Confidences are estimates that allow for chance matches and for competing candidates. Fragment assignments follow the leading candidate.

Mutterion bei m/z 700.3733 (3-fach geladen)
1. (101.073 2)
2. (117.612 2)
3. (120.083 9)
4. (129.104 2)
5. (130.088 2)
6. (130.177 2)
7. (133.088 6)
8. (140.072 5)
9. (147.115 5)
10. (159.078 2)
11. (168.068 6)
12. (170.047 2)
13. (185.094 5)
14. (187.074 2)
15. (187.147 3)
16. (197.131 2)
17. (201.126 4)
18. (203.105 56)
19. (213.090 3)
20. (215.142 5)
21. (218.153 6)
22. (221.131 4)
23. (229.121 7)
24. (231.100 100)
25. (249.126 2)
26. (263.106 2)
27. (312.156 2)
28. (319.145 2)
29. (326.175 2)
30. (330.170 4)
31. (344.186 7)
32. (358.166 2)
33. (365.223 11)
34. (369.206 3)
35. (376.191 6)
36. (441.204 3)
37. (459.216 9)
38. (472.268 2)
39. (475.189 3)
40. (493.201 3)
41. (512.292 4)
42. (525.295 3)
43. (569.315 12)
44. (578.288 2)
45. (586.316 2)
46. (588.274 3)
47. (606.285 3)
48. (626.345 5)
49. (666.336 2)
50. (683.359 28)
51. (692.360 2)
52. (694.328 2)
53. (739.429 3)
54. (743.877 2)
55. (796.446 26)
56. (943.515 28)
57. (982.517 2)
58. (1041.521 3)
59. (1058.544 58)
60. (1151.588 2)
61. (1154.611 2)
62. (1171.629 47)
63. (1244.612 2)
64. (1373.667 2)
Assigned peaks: immonium F (120.083), b2 (215.142), y6 (626.345), b3 (330.170), a2 (187.147), y3 (369.206), y5 (525.295), y7 (739.429), b3-H2O (312.156), y13^2+ (743.877), y12 (1373.667), y9 (982.517), b2-H2O (197.131), y11 (1244.612)
Peptide call: LTDLGIIEDFNEITGVGHR
Confidence: 90%
Calculated monoisotopic mass: 2098.0695 Da
Error: +13.6 ppm
Explained intensity: 8%
Cleavages seen: 10 of 18
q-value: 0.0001
Neutral mass: 2098.098 Da
Order not shown by the fragments: L1-T2, L4-I6, D9-F10, N11-E12, G15-V16, G17-R19
Apparently also in the isolation window: TEIDFLNGFFAK, charge 2, m/z 701.37; its peaks: y1 (147.115), y2 (218.153), b2 (231.100), b3 (344.186), y3 (365.223), b4 (459.216), y4 (512.292), y5 (569.315), b5 (606.285), y6 (683.359), y7 (796.446), y8 (943.515), y9 (1058.544), y10 (1171.629)

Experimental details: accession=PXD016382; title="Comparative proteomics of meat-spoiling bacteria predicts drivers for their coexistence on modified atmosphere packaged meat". enzyme=trypsin. Instrument used: Q Exactive HF-X. Fragmentation used: HCD.